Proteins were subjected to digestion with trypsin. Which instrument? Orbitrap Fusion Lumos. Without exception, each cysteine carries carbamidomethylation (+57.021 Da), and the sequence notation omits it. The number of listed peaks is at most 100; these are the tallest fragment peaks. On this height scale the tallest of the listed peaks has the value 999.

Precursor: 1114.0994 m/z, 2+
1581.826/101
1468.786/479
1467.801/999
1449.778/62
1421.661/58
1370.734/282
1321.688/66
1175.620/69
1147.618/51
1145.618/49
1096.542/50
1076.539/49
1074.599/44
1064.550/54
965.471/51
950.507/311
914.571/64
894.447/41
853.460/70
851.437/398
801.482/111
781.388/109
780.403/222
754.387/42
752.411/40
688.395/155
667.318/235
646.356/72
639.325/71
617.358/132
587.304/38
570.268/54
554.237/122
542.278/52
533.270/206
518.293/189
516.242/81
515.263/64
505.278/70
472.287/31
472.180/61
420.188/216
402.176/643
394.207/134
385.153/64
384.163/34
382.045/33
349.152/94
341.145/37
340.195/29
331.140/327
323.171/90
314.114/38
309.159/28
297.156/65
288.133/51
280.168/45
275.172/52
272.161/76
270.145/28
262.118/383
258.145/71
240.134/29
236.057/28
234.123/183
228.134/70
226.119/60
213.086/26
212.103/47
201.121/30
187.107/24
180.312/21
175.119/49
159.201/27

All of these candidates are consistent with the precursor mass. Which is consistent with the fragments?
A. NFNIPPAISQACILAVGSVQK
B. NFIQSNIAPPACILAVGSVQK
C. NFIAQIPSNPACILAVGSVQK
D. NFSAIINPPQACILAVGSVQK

Which one? D, NFSAIINPPQACILAVGSVQK. Per candidate, the matched b and y ions number 10 for A, 9 for B, 9 for C and 16 for D.

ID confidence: 0.99
Peak annotations:
- internal-SV, 187.107
- internal-NP, 212.103
- internal-PQ, 226.119
- internal-IN, 228.134
- a2, 234.123
- y2-17, 258.145
- b2, 262.118
- internal-SAI, 272.161
- y2, 275.172
- internal-PQA, 297.156
- internal-PPQ, 323.171
- b3-18, 331.140
- b3, 349.152
- internal-PPQA, 394.207
- b4-18, 402.176
- b4, 420.188
- a5, 505.278
- b5-18, 515.263
- b5-17, 516.242
- y5, 518.293
- b5, 533.270
- internal-PPQAC, 554.237
- internal-PQACI, 570.268
- y6, 617.358
- b6, 646.356
- internal-PPQACI, 667.318
- y7, 688.395
- y8, 801.482
- y9, 914.571
- b10-18, 1064.550
- y10, 1074.599
- y11, 1145.618
- y13, 1370.734
- y14-18, 1449.778
- y14, 1467.801
- y15, 1581.826